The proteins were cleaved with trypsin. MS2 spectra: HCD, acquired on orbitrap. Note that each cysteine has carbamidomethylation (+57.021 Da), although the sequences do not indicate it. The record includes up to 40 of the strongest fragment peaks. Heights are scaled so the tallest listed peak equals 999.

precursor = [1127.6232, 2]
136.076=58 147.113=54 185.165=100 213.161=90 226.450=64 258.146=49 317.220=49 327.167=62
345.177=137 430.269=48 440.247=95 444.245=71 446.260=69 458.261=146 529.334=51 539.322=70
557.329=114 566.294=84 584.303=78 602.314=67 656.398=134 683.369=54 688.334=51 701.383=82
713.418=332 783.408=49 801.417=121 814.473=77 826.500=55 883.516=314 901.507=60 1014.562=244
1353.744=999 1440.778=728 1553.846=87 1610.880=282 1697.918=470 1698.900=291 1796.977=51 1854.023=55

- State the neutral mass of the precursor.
  2253.232 Da [(m/z − 1.00728) × 2].

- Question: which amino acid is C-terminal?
  Lysine [K].

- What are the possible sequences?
  IVSTGVSGLSPEIMGLGPIEAVK
Posterior probability: 99%

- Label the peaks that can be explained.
  y1 = 147.113, a2 = 185.165, b2 = 213.161, TGV internal = 258.146, y3 = 317.220, VSTG internal = 345.177, a5 = 430.269, b5-H2O = 440.247, y4 = 446.260, b5 = 458.261, a6 = 529.334, b6-H2O = 539.322, b6 = 557.329, y6 = 656.398, b8-H2O = 683.369, b8 = 701.383, y7 = 713.418, b9 = 814.473, y8 = 826.500, y9 = 883.516, b10 = 901.507, y10 = 1014.562, y13 = 1353.744, y14 = 1440.778, y15 = 1553.846, y16 = 1610.880, y17 = 1697.918, y18 = 1796.977, y19 = 1854.023

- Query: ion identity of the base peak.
  The peak at m/z 1353.744 is the ion y13, which here means the last 13 residues (PEIMGLGPIEAVK), charge 1+.

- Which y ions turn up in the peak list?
  y1, y3, y4, y6, y7, y8, y9, y10, y13, y14, y15, y16, y17, y18 and y19.